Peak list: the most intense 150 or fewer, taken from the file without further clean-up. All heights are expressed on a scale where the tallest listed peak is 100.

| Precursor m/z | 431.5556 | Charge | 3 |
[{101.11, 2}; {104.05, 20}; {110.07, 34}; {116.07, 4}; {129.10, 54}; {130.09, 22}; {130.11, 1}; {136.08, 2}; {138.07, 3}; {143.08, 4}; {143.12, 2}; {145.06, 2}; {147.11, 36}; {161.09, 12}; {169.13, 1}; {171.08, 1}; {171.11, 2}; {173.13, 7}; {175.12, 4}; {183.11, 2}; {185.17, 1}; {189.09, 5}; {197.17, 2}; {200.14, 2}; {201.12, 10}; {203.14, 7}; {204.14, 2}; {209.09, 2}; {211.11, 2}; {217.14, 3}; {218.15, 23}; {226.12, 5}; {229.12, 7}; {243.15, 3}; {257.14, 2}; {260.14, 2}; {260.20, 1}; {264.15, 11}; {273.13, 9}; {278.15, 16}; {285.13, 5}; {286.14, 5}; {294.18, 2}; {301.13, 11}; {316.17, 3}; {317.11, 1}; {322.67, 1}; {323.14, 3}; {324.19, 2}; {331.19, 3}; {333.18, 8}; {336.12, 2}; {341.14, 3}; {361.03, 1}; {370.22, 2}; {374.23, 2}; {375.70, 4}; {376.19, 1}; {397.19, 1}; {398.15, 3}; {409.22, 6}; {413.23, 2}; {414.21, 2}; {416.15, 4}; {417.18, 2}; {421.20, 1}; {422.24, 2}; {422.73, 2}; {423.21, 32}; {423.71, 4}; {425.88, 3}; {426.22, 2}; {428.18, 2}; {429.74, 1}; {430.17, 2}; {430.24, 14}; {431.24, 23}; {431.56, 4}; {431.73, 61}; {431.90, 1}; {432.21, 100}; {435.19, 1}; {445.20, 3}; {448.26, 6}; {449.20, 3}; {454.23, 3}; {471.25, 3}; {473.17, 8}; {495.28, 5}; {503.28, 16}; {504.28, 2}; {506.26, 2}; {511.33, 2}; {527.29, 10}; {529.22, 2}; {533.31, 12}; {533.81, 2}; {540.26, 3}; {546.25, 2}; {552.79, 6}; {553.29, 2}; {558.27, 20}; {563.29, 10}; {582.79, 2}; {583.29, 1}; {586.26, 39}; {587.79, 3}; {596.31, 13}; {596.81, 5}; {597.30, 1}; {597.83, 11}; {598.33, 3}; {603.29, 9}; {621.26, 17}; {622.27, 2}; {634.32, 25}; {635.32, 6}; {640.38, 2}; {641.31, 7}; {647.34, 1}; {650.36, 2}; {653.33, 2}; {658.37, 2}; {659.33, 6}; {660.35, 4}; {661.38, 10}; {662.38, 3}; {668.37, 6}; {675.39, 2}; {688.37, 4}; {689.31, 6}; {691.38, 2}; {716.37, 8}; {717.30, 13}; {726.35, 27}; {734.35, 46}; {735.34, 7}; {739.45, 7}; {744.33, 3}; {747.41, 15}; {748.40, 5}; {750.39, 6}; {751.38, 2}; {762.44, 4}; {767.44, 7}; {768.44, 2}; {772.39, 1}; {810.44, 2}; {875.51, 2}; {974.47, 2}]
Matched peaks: y1-H2O 129.10, y1 147.11, y6 634.32, y2 218.15, y1-NH3 130.09, imm M 104.05, y5 503.28, y7 747.41, y11++ 596.31, a2 161.09, y2-NH3 201.12, y3 333.18, b6 659.33, y10++ 552.79, y6 M+1 635.32, y11++ M+1 596.81, b2 189.09, internal AVD 286.14, y9++ 495.28, prec-NH3+++ 425.88, internal DNKI 471.25, y11-NH3++ 587.79, internal IMA 316.17, b5 546.25, y10++ M+1 553.29, imm K 101.11, y8 875.51, b5-NH3 529.22, internal MAVD 417.18, y2-H2O 200.14, b2-H2O 171.08, y1-H2O M+1 130.11, internal SDN 317.11, y8-NH3++ 429.74
Rank 1: TSDNKIMAVDAK - 0.99
Chemical formula: C53H93N15O20S
Calculated mass: 1291.6442 Da
Bonds covered: 10 of 11
Taxon: Cellulophaga lytica
Order not fixed by the main ion series: A8-V9
Likely interfering peptide: HYDGLMK [z=2] - y2 278.15, b2 301.13, b3 416.15, y4 448.26, y5 563.29, b5 586.26, b6 717.30, y6 726.35

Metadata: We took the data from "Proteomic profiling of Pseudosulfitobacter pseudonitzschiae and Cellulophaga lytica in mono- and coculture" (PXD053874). Organisms in this study: Cellulophaga lytica and Pseudosulfitobacter pseudonitzschiae. Conditions of this sample: material: cells from agar colonies; medium: RMAR agar (1.2% agar). Digest: trypsin. The instrument was Orbitrap Exploris 480, and the fragmentation method was HCD.